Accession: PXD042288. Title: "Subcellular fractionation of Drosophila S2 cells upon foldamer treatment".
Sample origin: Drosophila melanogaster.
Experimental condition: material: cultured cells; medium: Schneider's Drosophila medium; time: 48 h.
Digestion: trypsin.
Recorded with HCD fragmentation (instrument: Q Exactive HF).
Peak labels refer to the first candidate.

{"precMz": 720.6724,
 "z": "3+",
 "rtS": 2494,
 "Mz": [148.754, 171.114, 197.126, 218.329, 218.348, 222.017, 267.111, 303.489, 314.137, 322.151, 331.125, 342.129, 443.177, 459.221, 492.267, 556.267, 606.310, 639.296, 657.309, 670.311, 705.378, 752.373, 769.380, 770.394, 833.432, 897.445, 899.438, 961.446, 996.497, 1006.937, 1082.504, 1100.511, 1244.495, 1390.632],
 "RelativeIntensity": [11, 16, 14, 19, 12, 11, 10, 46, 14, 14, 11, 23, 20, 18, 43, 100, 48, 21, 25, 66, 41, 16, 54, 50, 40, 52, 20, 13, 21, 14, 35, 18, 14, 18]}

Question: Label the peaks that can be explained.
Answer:
556.267: y_4
670.311: y_5
769.380: y_6
897.445: y_7
770.394: b_7
606.310: y_5-CH4SO
492.267: y_4-CH4SO
705.378: y_6-CH4SO
1082.504: b_10-H2O
657.309: b_6
342.129: int(PDE)
996.497: y_8-CH4SO
639.296: b_6-H2O
899.438: b_8
443.177: b_4
459.221: y_3
1390.632: y_11
1100.511: b_10
171.114: a_2
322.151: y_2
314.137: b_3
331.125: int(ENS)

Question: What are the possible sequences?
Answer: TPDETLIENSYQVNPHM[Oxidation]R
Probability: 95%
Alternative assignments: none found